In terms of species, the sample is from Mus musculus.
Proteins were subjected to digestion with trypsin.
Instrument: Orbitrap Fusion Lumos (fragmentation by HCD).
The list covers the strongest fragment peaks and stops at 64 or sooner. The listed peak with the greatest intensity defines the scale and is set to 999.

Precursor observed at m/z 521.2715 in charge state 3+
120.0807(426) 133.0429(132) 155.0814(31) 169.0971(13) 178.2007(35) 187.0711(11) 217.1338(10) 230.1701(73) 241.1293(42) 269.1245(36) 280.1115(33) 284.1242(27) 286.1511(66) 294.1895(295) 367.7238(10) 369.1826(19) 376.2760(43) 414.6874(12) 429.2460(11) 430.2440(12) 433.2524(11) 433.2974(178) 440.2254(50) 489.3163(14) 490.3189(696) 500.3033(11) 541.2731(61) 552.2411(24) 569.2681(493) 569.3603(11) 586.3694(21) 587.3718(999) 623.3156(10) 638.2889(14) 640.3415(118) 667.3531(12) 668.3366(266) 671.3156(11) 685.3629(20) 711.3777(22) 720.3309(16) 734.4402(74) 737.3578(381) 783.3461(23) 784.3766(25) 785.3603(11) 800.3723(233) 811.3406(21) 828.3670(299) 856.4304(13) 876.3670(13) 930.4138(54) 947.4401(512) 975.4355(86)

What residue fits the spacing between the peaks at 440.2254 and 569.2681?
A residue mass of 129.0426, that of glutamate (E), matches the observed gap of 129.0427.

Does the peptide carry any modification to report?
Yes: carbamidomethylation on C7 and a TMT 6/10/11-plex tag on K12.

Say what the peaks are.
m/z 376.28: y1 +K(+229.16)
m/z 433.30: y2 +G
m/z 490.32: y3 +G
m/z 587.37: y4 +P
m/z 294.19: y4^2+
m/z 734.44: y5 +F
m/z 367.72: y5^2+
m/z 286.15: b2 +RE
m/z 440.23: b4 +PG
m/z 569.27: b5 +E
m/z 668.34: b6 +V
m/z 828.37: b7 +C(+57.02)
m/z 414.69: b7^2+
m/z 975.44: b8 +F
m/z 569.36: y4-H2O
m/z 269.12: b2-NH3
m/z 552.24: b5-NH3
m/z 811.34: b7-NH3
m/z 541.27: a5
m/z 640.34: a6
m/z 800.37: a7
m/z 947.44: a8
m/z 155.08: internal PG
m/z 187.07: internal GE
m/z 284.12: internal EPG
m/z 120.08: immonium F
m/z 133.04: immonium C(cam)
m/z 230.17: cleaved tag

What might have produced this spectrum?
REPGEVC(+57.02)FPGGK(+229.16) (99%)

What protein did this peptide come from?
Peroxisomal coenzyme A diphosphatase NUDT7 (Nudt7, Q99P30), residues 66 to 77.

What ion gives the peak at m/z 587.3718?
m/z 587.3718 corresponds to y4, i.e. the last 4 residues (PGGK), charge 1+.